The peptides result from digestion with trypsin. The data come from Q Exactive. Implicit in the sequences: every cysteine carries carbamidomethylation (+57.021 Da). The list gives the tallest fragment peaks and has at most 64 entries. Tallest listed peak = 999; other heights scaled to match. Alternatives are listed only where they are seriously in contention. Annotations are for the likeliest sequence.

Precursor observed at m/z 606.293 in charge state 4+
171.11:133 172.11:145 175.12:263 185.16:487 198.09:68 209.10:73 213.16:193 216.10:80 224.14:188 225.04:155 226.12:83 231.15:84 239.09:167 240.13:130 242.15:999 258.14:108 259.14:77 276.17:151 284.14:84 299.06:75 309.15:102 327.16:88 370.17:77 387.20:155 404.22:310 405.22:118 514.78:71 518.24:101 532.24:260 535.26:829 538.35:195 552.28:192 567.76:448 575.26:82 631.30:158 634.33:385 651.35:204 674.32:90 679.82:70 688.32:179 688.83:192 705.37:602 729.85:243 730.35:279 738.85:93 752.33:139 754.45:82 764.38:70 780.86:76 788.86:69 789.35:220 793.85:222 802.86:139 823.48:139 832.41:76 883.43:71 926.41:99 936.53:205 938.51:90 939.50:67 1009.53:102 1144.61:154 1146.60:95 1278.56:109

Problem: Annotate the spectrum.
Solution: 175.12 y1; 276.17 y2; 404.22 y3; 535.26 y4; 634.33 y5; 705.37 y6; 1144.61 y10; 258.14 b2; 552.28 b4; 651.35 b5; 1278.56 b10; 752.33 b12^2; 802.86 b13^2; 259.14 y2-NH3; 518.24 y4-NH3; 309.15 y5-NH3^2; 240.13 b2-H2O; 387.20 b3-H2O; 793.85 b13-H2O^2; 327.16 int. PQT

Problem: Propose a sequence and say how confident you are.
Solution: KEFFVSQDCHPQTIAVMQTR (confidence 99%)

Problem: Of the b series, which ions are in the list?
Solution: b2, b4, b5, b10, b12 and b13.

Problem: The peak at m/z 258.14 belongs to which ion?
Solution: The ion b2 gives the peak at m/z 258.14; it corresponds to the first 2 residues (KE), charge 1+.